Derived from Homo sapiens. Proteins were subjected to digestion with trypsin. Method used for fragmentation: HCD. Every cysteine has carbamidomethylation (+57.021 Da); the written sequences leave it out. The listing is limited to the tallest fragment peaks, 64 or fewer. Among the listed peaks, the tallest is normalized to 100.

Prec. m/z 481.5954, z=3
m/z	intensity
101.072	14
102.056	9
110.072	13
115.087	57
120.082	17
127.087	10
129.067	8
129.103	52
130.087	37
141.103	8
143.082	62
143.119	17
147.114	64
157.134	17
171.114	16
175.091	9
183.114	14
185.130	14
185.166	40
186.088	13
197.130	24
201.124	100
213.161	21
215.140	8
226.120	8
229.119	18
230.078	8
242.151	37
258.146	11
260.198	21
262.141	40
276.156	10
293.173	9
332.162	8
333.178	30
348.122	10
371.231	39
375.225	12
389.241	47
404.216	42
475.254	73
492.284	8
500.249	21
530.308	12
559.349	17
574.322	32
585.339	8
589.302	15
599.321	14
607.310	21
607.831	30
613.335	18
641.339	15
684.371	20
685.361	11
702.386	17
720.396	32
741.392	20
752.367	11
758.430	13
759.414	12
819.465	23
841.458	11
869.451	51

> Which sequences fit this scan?
DLDRIAGQVAAAN(+0.98)K
Probability: 99%

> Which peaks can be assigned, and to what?
101.072: Imm-Q | 115.087: int AA-28 | 129.067: int AG | 129.103: y1-18 | 130.087: y1-17 | 143.082: int AA | 143.119: int VA-28 | 147.114: y1 | 157.134: int IA-28 | 171.114: int VA | 185.130: int IA | 186.088: int GQ | 201.124: a2 | 229.119: b2 | 242.151: int IAG | 262.141: y2 | 333.178: y3 | 404.216: y4 | 475.254: y5 | 500.249: b4 | 574.322: y6 | 585.339: a5 | 599.321: y12-17^2+ | 607.831: y12^2+ | 613.335: b5 | 684.371: b6 | 685.361: y7-17 | 702.386: y7 | 741.392: b7 | 841.458: a8 | 869.451: b8

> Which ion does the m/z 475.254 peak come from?
The ion observed at m/z 475.254 is y5. It represents the last 5 residues (AAANK), charge 1+.

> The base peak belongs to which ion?
Assignment for m/z 201.124: a2, i.e. the first 2 residues (DL), charge 1+, minus CO.

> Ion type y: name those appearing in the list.
y1, y2, y3, y4, y5, y6, y7 and y12.